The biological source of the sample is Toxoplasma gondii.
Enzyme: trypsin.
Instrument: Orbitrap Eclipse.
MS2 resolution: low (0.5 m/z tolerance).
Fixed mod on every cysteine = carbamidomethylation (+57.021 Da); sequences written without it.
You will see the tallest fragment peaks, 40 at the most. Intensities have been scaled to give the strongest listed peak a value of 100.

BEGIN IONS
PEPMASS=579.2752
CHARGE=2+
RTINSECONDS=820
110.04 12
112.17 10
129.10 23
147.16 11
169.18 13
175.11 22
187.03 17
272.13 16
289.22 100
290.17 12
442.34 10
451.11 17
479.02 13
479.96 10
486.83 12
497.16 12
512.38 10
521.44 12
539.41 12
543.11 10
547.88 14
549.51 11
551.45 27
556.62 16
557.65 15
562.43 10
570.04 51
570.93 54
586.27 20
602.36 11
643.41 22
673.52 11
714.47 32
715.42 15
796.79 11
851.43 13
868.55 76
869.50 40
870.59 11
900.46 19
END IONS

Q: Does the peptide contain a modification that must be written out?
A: No modification to report.

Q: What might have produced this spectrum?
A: EGAGEAGPGEGVK
Estimated confidence: 99%

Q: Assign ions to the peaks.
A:
129.10 y1-H2O
147.16 y1
169.18 b2-H2O
187.03 b2
497.16 b6-H2O
570.04 precursor-H2O++
586.27 y6
643.41 y7
714.47 y8
715.42 y8 isotope
900.46 y10

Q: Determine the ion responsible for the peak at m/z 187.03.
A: The peak at m/z 187.03 comes from b2, that is, the first 2 residues (EG), charge 1+.

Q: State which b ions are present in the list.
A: b2.

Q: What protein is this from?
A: C3H1-type domain-containing protein (TGME49_247450, A0A125YQ84), residues 1745 to 1757.

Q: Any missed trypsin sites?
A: None were missed.